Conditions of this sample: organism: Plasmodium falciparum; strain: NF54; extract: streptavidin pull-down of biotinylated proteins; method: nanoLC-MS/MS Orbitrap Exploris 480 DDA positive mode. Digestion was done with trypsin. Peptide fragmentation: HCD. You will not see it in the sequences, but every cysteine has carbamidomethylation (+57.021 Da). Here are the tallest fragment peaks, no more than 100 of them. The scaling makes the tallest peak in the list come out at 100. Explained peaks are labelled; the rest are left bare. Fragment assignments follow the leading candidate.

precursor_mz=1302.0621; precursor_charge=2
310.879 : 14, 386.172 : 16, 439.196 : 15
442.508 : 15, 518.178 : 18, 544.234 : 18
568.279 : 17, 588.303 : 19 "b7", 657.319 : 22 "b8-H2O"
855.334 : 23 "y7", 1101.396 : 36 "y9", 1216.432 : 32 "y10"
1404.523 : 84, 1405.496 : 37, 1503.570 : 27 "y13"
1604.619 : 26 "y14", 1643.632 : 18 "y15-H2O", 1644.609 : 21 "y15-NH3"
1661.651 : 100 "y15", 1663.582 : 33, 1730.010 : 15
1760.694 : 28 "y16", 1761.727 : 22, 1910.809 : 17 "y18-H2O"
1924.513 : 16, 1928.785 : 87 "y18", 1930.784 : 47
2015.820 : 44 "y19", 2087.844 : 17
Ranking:
1) GISTSAASPAVGTVGMDMDEDDDFSK (0.90)
Modifications: none | Molecular formula: C106H167N27O45S2 | Monoisotopic mass: 2602.1051 Da | Mass error: +1.8 ppm | Explained intensity: 57% | Backbone bonds with an ion: 9 of 25 | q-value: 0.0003 | Observed mass: 2602.110 Da